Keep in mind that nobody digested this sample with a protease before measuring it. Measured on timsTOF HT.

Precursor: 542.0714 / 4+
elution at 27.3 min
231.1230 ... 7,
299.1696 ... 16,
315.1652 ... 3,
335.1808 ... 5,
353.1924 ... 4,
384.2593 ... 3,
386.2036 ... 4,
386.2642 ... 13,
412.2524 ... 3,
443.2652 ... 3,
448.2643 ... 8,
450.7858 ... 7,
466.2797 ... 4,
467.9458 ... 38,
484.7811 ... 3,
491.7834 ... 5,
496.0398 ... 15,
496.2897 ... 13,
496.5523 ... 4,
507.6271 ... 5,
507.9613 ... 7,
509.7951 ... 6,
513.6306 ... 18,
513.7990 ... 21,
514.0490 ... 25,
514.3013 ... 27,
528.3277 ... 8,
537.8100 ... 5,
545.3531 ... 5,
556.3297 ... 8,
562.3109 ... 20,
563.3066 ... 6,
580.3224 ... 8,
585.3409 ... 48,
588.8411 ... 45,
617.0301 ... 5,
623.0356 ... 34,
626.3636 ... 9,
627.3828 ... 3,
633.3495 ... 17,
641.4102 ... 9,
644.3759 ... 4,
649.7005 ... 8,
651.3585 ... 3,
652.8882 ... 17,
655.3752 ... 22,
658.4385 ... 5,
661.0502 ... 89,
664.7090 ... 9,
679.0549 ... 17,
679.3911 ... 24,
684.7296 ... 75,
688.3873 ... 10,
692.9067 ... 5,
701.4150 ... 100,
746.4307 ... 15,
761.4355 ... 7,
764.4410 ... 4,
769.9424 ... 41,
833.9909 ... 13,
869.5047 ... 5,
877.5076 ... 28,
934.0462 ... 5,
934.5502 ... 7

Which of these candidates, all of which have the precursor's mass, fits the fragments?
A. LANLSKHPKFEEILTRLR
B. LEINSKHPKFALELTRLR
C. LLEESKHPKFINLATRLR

A; LANLSKHPKFEEILTRLR.

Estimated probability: 0.99
Assigned peaks: 545.35: y4 | 658.44: y5 | 386.26: y6²⁺ | 450.79: y7²⁺ | 588.84: y9²⁺ | 652.89: y10²⁺ | 701.42: y11²⁺ | 467.95: y11³⁺ | 769.94: y12²⁺ | 513.63: y12³⁺ | 833.99: y13²⁺ | 556.33: y13³⁺ | 877.51: y14²⁺ | 585.34: y14³⁺ | 934.05: y15²⁺ | 623.04: y15³⁺ | 661.05: y16³⁺ | 496.04: y16⁴⁺ | 684.73: y17³⁺ | 513.80: y17⁴⁺ | 299.17: b3 | 412.25: b4 | 627.38: b6 | 764.44: b7 | 633.35: b11²⁺ | 528.33: y4-NH3 | 641.41: y5-NH3 | 580.32: y9-NH3²⁺ | 644.38: y10-NH3²⁺ | 692.91: y11-NH3²⁺ | 761.44: y12-NH3²⁺ | 746.43: b7-H2O | 384.26: a4 | 537.81: precursor-NH3⁴⁺ | 315.17: internal NLS | 335.18: internal SKH-H2O | 353.19: internal SKH | 386.20: internal ANLS | 466.28: internal LSKH | 496.29: y16⁴⁺ M+1 | 514.05: y17⁴⁺ M+1 | 514.30: y17⁴⁺ M+2 | 934.55: y15²⁺ M+1